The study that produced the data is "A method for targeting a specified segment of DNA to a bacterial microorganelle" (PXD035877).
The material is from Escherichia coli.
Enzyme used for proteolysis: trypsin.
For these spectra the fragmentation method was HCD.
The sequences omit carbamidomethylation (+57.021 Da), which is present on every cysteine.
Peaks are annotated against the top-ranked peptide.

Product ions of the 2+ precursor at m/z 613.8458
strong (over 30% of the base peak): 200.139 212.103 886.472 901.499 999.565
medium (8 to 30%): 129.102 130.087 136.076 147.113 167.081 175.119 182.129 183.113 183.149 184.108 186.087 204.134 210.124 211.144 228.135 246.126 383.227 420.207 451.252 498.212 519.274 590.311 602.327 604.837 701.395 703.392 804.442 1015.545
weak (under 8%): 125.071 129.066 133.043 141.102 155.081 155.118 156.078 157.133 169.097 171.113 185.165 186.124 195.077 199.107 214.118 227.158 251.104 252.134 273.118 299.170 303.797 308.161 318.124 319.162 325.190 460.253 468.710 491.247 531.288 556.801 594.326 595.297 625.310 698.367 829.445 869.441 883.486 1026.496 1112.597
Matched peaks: y1-H2O+ at 129.102, y1-NH3+ at 130.087, y1+ at 147.113, a2+ at 183.149, y2-H2O+ at 186.124, y2+ at 204.134, b2+ at 211.144, b3-NH3+ at 308.161, y3+ at 319.162, b3+ at 325.190, PTLA internal at 383.227, y4+ at 420.207, y9++ at 451.252, y5+ at 519.274, y11++ at 556.801, y6+ at 590.311, PNPTLA internal at 594.326, precursor-NH3++ at 604.837, y7+ at 703.392, y8+ at 804.442, y9-H2O+ at 883.486, y9+ at 901.499, y10+ at 1015.545, y11+ at 1112.597
Best match: LPNPTLAVTDGK via the M+1 peak
Posterior probability: 90%
Formula: C54H92N14O18 | Explained intensity: 42% | Bond coverage: 11 of 11 | Measured neutral mass: 1225.677 Da (M+1 peak) | Order not fixed by the main ion series: none